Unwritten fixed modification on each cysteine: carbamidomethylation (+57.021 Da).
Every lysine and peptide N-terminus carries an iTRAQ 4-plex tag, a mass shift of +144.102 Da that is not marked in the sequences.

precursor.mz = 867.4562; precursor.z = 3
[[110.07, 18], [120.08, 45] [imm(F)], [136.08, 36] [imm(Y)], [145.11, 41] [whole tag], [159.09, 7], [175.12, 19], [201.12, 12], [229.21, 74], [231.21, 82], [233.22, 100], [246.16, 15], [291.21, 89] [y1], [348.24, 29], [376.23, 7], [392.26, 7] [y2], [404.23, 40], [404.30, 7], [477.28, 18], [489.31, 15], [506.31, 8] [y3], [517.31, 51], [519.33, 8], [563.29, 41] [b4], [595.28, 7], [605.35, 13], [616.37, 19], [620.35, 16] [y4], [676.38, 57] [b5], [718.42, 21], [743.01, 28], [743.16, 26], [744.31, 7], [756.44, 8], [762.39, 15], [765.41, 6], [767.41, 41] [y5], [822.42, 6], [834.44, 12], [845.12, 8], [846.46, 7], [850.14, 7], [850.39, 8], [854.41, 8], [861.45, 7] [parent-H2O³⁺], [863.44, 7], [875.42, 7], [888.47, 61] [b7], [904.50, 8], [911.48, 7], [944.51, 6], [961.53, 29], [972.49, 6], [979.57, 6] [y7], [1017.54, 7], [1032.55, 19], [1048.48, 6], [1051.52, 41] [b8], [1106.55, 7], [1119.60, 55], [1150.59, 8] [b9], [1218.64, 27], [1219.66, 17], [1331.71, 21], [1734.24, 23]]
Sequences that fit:
1. VFGDLPDYVEAGDVLVFNNTK	very high, 99%
Elemental formula: C114[13C]6H182N26[15N]2O36; Calculated mass: 2599.3414 Da; Bonds covered: 11 of 20; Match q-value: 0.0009; Species: Neisseria gonorrhoeae; Measured neutral mass: 2599.347 Da
Probably co-isolated: TSALVSAGWLQEGK (2+, m/z 867.98): 348.24 y2; 404.23 b3; 477.28 y3; 517.31 b4; 616.37 b5; 718.42 y5; 904.50 y6; 961.53 y7

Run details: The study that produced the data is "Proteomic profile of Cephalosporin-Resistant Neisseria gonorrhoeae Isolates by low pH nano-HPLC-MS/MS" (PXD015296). The sample was sourced from Neisseria gonorrhoeae. The sample: material: cells; medium: GC agar; time: 20 h growth; extract: whole-cell lysate, tryptic peptides; itraq channels: reference strain ATCC 49226 (114) and three cephalosporin-resistant clinical isolates (115, 116, 117). Proteins were digested with trypsin. MS used: Q Exactive.